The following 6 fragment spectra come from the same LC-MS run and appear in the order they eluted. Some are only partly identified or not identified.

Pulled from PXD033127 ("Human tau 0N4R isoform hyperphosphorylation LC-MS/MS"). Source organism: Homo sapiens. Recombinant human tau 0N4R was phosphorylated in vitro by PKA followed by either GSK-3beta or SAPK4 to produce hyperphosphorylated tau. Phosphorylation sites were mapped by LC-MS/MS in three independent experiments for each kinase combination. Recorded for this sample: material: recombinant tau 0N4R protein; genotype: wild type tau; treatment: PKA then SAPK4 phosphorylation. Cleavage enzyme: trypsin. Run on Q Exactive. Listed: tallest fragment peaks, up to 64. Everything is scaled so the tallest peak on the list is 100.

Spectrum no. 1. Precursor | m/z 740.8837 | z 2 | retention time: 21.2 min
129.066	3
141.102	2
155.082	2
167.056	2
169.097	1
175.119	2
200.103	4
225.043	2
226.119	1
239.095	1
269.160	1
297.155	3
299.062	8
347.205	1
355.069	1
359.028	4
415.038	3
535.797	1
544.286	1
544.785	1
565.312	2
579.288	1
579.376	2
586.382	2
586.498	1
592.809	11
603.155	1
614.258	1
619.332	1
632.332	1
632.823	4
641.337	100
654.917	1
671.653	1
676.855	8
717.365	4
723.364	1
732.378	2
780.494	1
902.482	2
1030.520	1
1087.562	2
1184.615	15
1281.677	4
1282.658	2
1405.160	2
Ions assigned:
  175.12 y1 +R
  347.21 y3 +AT
  717.37 y7
  902.48 y8 +K(+57.02)
  1087.56 y10 +GQ
  544.29 y10^2+
  1184.62 y11 +P
  592.81 y11^2+
  1281.68 y12 +P
  641.34 y12^2+
  676.86 y13^2+ +A
  129.07 b2 +GA
  200.10 b3 +A
  297.16 b4 +P
  579.29 b7 +PGQ
  632.33 y12-H2O^2+
  632.82 y12-NH3^2+
  269.16 a4
  732.38 prec-NH3^2+
  141.10 internal AP-CO
  155.08 internal PG
  169.10 internal AP
  565.31 internal PPGQK(+57.02)
  544.79 y10^2+ isotope
ID: GAAPPGQK(+57.02)GQANATR (75%); something else (25%)

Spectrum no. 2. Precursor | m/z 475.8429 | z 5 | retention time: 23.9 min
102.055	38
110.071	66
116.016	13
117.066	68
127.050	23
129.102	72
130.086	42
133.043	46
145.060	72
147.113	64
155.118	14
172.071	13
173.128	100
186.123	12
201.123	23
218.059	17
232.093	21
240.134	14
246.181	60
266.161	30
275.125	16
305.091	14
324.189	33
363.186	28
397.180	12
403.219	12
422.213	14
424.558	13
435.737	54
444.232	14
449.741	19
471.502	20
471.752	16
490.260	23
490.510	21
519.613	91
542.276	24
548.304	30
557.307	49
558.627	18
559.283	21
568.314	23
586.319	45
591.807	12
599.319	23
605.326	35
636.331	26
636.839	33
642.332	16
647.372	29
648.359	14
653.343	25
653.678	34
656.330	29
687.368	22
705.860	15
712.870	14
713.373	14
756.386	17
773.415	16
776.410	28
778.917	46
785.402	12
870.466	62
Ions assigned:
  147.11 y1 +K
  363.19 y3 +SE
  548.30 y4 +K(+57.02)
  647.37 y5 +V
  324.19 y5^2+
  776.41 y6 +E
  636.33 y12^2+
  424.56 y12^3+
  558.63 y15^3+ +HHK
  653.34 y18^3+ +GNI
  218.06 b2 +C(+57.02)G
  305.09 b3 +S
  129.10 y1-H2O
  130.09 y1-NH3
  133.04 a1
  172.07 internal GGG
  397.18 internal PGGGQ
  403.22 internal HHK
  422.21 internal GNIH
  102.06 immonium E
  110.07 immonium H
  653.68 y18^3+ isotope
ID: C(+57.02)GSLGNIHHKPGGGQVEVK(+57.02)SEK (40%); something else (60%)

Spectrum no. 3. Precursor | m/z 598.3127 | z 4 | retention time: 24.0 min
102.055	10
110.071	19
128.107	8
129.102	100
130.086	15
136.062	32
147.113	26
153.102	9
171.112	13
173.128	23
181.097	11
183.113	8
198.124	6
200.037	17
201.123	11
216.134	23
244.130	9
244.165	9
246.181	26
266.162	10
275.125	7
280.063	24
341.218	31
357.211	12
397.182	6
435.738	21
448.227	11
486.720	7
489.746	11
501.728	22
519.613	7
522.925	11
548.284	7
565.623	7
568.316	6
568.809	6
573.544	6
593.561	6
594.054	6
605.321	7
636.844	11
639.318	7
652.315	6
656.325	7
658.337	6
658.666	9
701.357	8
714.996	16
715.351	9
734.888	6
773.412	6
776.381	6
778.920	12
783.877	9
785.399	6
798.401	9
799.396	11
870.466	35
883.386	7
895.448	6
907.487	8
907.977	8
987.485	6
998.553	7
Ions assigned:
  147.11 y1 +K
  246.18 y2 +V
  773.41 y8
  870.47 y9 +P
  435.74 y9^2+
  998.55 y10 +K
  568.32 y11^2+ +H
  636.84 y12^2+ +H
  778.92 y15^2+ +GNI
  519.61 y15^3+
  907.49 y18^2+ +GSL
  605.32 y18^3+
  987.49 y19^2+ +C(+57.02)
  658.67 y19^3+
  701.36 y20^3+ +K
  201.12 b2 +VT
  639.32 b19^3+
  715.35 b21^3+ +VE
  129.10 y1-H2O
  130.09 y1-NH3
  357.21 y3-H2O
  183.11 b2-H2O
  173.13 a2
  593.56 prec-H2O^4+
  397.18 internal PGGGQ
  102.06 immonium E
  110.07 immonium H
ID: VTSKC(+57.02)GSLGNIHHKPGGGQVEVK picked at isotope +1 (55%); VTSKC(+57.02)GSLGN(+0.98)IHHKPGGGQVEVK (30%)
The 1 Da shift has two readings: isotope or deamidation.
Protein: Microtubule-associated protein tau (MAPT, P10636)

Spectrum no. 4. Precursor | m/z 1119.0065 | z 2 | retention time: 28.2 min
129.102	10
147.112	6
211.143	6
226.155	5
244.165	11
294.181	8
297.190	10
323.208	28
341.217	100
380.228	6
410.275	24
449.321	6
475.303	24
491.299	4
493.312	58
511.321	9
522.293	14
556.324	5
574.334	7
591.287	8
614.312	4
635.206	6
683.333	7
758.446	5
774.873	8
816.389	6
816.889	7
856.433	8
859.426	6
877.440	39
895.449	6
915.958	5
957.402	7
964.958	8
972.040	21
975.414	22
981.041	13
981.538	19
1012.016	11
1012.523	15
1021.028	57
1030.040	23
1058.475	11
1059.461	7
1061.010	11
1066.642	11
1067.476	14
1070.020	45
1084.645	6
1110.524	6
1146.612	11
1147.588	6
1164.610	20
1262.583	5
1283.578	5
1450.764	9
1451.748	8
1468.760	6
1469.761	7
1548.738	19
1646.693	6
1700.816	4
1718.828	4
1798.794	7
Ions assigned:
  147.11 y1 +K
  244.17 y2 +P
  341.22 y3 +P
  614.31 y6 +SGE
  975.41 y9 +PPS(+79.97)
  211.14 b2 +IP
  410.28 b4 +AK
  591.29 b5 +T(+79.97)
  856.43 b8 +PPA
  1262.58 b11 +PKT(+79.97)
  129.10 y1-H2O
  226.16 y2-H2O
  323.21 y3-H2O
  683.33 y7-H3PO4
  877.44 y9-H3PO4
  957.40 y9-H2O
  1548.74 y15-H3PO4
  774.87 y15-H3PO4^2+
  493.31 b5-H3PO4
  758.45 b8-H3PO4
  1164.61 b11-H3PO4
  1070.02 prec-H3PO4^2+
  297.19 internal PAK
  491.30 internal PPAPK
  635.21 internal PPS(+79.97)SGE
ID: IPAKT(+79.97)PPAPKT(+79.97)PPS(+79.97)SGEPPK (95%)
Protein: Microtubule-associated protein tau (MAPT, P10636)
Order not shown by the fragments: I1-P2, A3-K4, P6-A8, P9-T11, P12-S14, S15-E17

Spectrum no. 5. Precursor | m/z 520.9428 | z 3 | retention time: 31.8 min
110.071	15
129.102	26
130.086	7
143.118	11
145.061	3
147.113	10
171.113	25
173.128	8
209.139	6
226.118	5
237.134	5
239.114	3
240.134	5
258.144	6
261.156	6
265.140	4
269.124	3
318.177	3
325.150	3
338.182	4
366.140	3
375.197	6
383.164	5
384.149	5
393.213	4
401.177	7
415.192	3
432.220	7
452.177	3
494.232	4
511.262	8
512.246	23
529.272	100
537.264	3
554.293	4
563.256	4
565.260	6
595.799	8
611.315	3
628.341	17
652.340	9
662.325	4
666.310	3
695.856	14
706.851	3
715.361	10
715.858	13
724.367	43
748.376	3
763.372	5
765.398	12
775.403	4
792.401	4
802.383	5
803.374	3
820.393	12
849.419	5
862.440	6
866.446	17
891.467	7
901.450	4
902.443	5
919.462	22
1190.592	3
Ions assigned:
  147.11 y1 +K
  261.16 y2 +N
  318.18 y3 +G
  375.20 y4 +G
  432.22 y5 +G
  529.27 y6 +P
  265.14 y6^2+
  628.34 y7 +V
  765.40 y8 +H
  866.45 y9 +T
  1190.59 y12 +D(-18.01)NI
  595.80 y12^2+
  652.34 y13^2+ +L
  695.86 y14^2+ +S
  724.37 y15^2+ +G
  171.11 b2 +IG
  258.14 b3 +S
  129.10 y1-H2O
  130.09 y1-NH3
  415.19 y5-NH3
  512.25 y6-NH3
  611.32 y7-NH3
  748.38 y8-NH3
  849.42 y9-NH3
  715.36 y15-H2O^2+
  715.86 y15-NH3^2+
  240.13 b3-H2O
  565.26 b6-NH3
  143.12 a2
  145.06 internal GS
  209.14 internal HV-CO
  237.13 internal HV
  239.11 internal TH
  269.12 internal PGGG
  325.15 internal LD(-18.01)N
  338.18 internal THV
  383.16 internal PGGGN
  110.07 immonium H
ID: IGSLD(-18.01)NITHVPGGGNK (85%); something else (15%)
Protein: Microtubule-associated protein tau (MAPT, P10636)
Order not shown by the fragments: D5-I7

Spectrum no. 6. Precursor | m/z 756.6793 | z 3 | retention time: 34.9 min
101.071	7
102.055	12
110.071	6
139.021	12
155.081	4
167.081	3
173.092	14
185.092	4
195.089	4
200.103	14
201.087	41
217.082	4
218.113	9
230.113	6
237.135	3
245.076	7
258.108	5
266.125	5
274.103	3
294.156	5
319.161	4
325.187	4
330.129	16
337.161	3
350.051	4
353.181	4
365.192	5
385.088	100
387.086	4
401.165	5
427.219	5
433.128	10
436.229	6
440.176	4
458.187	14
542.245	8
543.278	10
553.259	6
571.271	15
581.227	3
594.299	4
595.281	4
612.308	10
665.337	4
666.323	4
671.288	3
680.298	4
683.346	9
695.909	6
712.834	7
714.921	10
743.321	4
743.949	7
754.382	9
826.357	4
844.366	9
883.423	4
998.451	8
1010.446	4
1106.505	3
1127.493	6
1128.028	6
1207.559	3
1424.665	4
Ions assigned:
  218.11 y2 +QA
  319.16 y3 +T
  612.31 y6 +GHV
  683.35 y7 +A
  754.38 y8 +A
  883.42 y9 +E
  998.45 y10 +D
  1127.49 y11 +E
  1424.67 y14 +PSL
  712.83 y14^2+
  201.09 b2 +AE
  330.13 b3 +E
  401.17 b4 +A
  458.19 b5 +G
  571.27 b6 +I
  743.32 b8 +GD
  844.37 b9 +T
  200.10 y2-H2O
  594.30 y6-H2O
  595.28 y6-NH3
  665.34 y7-H2O
  666.32 y7-NH3
  440.18 b5-H2O
  553.26 b6-H2O
  826.36 b9-H2O
  1010.45 b11-H2O
  173.09 a2
  543.28 a6
  167.08 internal PS-H2O
  185.09 internal PS
  195.09 internal GH
  217.08 internal DT
  230.11 internal TQ
  237.14 internal HV
  245.08 internal ED
  258.11 internal EAG
  266.13 internal AGH
  274.10 internal GDT
  294.16 internal GHV
  337.16 internal AAGH
  365.19 internal AGHV
  427.22 internal PSLE
  542.25 internal PSLED
  671.29 internal PSLEDE
  101.07 immonium Q
  102.06 immonium E
  110.07 immonium H
ID: AEEAGIGDTPSLEDEAAGHVTQA (99%)
Peptide ends: one end was not made by the enzyme
Order not shown by the fragments: A1-E2, G7-D8, P10-L12, G18-V20, Q22-A23